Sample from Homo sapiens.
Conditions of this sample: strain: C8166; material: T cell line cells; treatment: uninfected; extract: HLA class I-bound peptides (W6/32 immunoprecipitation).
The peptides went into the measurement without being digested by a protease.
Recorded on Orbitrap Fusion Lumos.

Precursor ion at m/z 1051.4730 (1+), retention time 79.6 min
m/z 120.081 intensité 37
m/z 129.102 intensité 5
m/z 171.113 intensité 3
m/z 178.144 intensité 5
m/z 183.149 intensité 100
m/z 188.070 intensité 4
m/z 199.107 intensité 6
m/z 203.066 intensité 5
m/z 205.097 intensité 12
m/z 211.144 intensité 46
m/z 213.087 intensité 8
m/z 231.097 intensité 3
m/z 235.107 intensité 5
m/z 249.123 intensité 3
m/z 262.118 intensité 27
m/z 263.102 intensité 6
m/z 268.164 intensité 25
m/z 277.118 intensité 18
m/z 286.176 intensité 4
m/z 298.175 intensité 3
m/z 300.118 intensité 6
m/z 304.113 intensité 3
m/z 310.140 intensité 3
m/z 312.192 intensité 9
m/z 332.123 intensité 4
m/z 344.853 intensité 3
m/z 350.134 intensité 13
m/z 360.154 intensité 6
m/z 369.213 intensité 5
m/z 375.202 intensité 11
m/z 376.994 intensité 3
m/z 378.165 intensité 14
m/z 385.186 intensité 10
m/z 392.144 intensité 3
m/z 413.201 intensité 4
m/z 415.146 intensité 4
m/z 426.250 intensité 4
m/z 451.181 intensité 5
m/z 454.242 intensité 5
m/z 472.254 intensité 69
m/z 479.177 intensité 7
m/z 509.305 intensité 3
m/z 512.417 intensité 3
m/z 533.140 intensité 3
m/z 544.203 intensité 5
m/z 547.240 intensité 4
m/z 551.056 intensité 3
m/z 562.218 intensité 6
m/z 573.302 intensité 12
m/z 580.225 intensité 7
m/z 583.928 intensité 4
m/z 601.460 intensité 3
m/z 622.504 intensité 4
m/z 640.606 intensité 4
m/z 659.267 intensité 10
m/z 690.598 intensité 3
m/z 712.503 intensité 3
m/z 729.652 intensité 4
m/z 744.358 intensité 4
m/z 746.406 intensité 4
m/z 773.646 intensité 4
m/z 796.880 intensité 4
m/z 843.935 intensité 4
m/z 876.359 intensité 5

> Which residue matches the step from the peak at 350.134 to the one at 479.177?
A residue mass of 129.043, that of glutamate (E), matches the observed gap of 129.043.

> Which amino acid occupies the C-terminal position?
Tryptophan, i.e. W.

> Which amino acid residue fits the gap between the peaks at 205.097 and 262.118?
Between the peaks lies a gap of 57.021, matching glycine (G), for which the residue mass is 57.021.

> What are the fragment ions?
m/z 205.097: y1
m/z 262.118: y2
m/z 375.202: y3
m/z 472.254: y4
m/z 573.302: y5
m/z 203.066: b2
m/z 350.134: b3
m/z 479.177: b4
m/z 580.225: b5
m/z 454.242: y4-H2O
m/z 562.218: b5-H2O
m/z 659.267: b6-H2O
m/z 451.181: a4
m/z 268.164: int. PIG
m/z 312.192: int. TPI
m/z 360.154: int. FET-H2O
m/z 369.213: int. TPIG
m/z 378.165: int. FET
m/z 392.144: int. DFE
m/z 120.081: imm. F

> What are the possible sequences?
SDFETPIGW
Posterior probability: 0.99
Alternatives: n/a